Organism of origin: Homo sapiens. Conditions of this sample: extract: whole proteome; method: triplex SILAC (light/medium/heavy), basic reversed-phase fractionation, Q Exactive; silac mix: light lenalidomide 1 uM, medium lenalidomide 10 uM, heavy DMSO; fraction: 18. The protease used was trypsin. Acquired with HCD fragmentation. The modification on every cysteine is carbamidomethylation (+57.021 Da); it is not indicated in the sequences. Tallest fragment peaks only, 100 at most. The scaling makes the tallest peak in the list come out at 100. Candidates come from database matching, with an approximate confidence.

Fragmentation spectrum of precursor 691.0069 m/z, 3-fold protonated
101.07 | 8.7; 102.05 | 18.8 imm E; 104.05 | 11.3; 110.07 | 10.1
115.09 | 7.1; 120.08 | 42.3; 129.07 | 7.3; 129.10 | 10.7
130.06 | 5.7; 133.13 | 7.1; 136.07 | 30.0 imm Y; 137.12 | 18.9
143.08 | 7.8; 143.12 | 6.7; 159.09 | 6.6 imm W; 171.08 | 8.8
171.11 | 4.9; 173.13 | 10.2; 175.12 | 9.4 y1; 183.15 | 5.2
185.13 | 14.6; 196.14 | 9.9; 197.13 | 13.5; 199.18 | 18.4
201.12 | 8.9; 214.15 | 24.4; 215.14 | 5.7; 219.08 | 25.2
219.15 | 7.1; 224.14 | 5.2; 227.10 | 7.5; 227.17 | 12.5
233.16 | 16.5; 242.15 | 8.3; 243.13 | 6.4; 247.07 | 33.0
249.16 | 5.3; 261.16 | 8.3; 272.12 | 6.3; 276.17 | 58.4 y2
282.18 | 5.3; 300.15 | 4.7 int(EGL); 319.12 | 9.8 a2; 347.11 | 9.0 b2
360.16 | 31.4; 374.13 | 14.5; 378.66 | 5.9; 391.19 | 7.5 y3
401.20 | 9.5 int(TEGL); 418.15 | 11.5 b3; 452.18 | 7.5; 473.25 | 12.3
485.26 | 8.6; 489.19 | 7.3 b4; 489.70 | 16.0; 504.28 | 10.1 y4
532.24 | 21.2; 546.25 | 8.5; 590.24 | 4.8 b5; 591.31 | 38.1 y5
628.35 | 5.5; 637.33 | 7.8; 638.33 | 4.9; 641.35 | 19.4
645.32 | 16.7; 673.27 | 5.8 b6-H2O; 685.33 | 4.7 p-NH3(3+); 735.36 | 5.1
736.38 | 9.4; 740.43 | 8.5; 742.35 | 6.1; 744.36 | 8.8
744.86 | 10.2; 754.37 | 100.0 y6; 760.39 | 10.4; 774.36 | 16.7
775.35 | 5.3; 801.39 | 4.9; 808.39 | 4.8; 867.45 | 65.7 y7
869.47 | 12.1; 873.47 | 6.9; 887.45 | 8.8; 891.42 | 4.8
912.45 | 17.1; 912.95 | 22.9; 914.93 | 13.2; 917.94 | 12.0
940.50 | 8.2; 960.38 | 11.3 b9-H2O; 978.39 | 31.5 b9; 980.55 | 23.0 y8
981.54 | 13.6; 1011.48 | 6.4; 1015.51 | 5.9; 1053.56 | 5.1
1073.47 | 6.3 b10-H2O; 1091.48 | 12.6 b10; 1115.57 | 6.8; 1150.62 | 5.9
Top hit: CWAATTTEGLLIYSLDTR, 99%
Chemical formula: C91H143N23O30S
Intensity explained: 37%
Source protein: Periodic tryptophan protein 2 homolog (PWP2, Q15269)
Location: 716-733